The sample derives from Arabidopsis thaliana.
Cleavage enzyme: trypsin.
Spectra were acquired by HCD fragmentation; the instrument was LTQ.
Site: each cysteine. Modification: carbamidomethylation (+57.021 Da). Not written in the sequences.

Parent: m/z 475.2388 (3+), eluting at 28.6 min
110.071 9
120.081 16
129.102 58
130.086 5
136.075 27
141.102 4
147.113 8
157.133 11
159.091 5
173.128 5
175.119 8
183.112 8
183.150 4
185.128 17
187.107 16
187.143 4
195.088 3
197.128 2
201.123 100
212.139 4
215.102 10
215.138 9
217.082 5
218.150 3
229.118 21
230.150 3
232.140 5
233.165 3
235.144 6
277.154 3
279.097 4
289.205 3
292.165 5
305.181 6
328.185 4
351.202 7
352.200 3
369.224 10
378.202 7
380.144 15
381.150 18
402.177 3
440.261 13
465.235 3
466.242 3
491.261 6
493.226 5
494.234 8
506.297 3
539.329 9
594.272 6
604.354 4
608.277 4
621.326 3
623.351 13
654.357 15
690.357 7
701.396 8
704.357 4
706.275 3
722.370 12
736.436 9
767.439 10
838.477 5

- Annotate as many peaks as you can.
  147.113 [y1+ +K], 218.150 [y2+ +A], 305.181 [y3+ +S], 491.261 [y4+ +W], 701.396 [y6+ +PL], 351.202 [y6++], 195.088 [b2+ +HG], 381.150 [b4+ +AD], 494.234 [b5+ +L], 608.277 [b6+ +N], 129.102 [y1-H2O+], 130.086 [y1-NH3+], 201.123 [y2-NH3+], 706.275 [b7-NH3+], 466.242 [a5+], 110.071 [immonium H], 159.091 [immonium W]

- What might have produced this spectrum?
  #1 HGADLNDPLWSAK, probability 85%
#2 HGADINDPLWSAK, probability 10%

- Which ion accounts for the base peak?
  The signal at m/z 201.123 is annotated y2-NH3+: the last 2 residues (AK), charge 1+ after loss of ammonia.

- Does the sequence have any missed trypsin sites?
  No.

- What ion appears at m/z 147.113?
  The ion at m/z 147.113 is y1+, corresponding to the last residue (K), charge 1+.